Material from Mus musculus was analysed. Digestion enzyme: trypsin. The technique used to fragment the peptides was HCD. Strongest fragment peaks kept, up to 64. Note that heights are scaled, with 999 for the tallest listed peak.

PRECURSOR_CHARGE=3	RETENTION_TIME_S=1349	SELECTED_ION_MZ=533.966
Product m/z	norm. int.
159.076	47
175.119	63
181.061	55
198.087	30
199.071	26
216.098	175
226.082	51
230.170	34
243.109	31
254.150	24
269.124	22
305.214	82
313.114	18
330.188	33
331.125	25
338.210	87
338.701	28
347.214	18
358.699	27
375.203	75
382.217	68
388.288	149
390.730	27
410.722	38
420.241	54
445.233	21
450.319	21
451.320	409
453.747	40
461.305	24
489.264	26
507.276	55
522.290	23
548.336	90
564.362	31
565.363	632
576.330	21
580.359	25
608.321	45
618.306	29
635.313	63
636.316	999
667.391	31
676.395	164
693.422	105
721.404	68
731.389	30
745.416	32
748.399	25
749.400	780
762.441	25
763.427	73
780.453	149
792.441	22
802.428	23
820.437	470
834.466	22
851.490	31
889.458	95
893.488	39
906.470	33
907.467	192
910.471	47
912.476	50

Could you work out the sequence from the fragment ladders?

A precursor at m/z 533.966 with charge 3+ means a neutral mass of 1598.876 Da.

The y-ion series, read from the C-terminus, with a start of 19.018 (water plus a proton):
y1 451.320: +432.302 = K(+304.21)
y2 565.363: +114.043 = N
y3 693.422: +128.059 = Q
y4 780.453: +87.031 = S
y5 851.490: +71.037 = A
MH+ minus the last y ion: 748.39 = unidentified residues

b series, read from the N-terminus, beginning at a proton (1.007):
b1 420.241: +419.234 = D with the terminal +304.21
b2 507.276: +87.035 = S
b3 636.316: +129.040 = E
b4 749.400: +113.084 = L/I
b5 820.437: +71.037 = A
b6 907.467: +87.030 = S
From: last b ion; to: whole peptide (MH+ - H2O); difference: 674.41 = unidentified residues

The matching sequence is (+304.21)-DSELASQNK(+304.21), which has a calculated mass of 1598.876 Da. These steps cannot tell L from I.

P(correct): 99%
Peak assignments: 159.076 int AS; 198.087 int SQ-H2O; 216.098 int SQ; 243.109 int QN; 305.214 cleaved tag; 338.701 y3-NH3++; 347.214 y3++; 382.217 y4-NH3++; 390.730 y4++; 420.241 b1; 451.320 y1; 489.264 b2-H2O; 507.276 b2; 548.336 y2-NH3; 565.363 y2; 608.321 a3; 618.306 b3-H2O; 636.316 b3; 676.395 y3-NH3; 693.422 y3; 721.404 a4; 731.389 b4-H2O; 749.400 b4; 762.441 y4-H2O; 763.427 y4-NH3; 780.453 y4; 792.441 a5; 802.428 b5-H2O; 820.437 b5; 834.466 y5-NH3; 851.490 y5; 889.458 b6-H2O; 907.467 b6